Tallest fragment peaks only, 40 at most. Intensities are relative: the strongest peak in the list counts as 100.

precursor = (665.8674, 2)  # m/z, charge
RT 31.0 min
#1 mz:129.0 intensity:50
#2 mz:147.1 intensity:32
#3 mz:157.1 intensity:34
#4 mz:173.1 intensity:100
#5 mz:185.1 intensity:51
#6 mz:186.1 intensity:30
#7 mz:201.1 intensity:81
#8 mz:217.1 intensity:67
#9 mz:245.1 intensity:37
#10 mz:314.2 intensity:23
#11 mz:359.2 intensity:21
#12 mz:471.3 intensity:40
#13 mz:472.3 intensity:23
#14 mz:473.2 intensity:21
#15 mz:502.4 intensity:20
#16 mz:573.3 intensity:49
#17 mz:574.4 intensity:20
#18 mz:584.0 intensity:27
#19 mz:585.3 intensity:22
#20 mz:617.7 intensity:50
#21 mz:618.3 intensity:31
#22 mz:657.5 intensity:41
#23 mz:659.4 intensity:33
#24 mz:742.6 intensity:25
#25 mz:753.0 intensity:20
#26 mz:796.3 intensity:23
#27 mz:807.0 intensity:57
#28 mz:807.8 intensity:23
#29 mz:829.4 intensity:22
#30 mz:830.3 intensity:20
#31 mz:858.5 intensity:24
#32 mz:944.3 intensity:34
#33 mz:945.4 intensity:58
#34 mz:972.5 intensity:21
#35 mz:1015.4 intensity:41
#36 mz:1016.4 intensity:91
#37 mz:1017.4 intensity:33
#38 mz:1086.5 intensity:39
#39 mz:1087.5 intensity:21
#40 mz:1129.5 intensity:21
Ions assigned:
y1: 147.1
y4: 502.4
y5: 573.3
y7: 858.5
y8: 972.5
y9: 1086.5
y10^2: 617.7
b2: 245.1
b3: 359.2
b5: 659.4
b7: 829.4
y1-18: 129.0
a2: 217.1
y5 isotope: 574.4
y9 isotope: 1087.5
Proposed peptide: PFNNWVALNKK
Match confidence: 0.99
Calculated monoisotopic mass: 1329.7194 Da; Intensity explained: 34%; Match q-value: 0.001; Neutral mass: 1329.720 Da; Order taken from the database: L8-K10

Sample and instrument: Peptides were generated by digestion with trypsin. Spectra were recorded on Orbitrap Fusion using HCD fragmentation. MS2 resolution: low (0.5 m/z tolerance).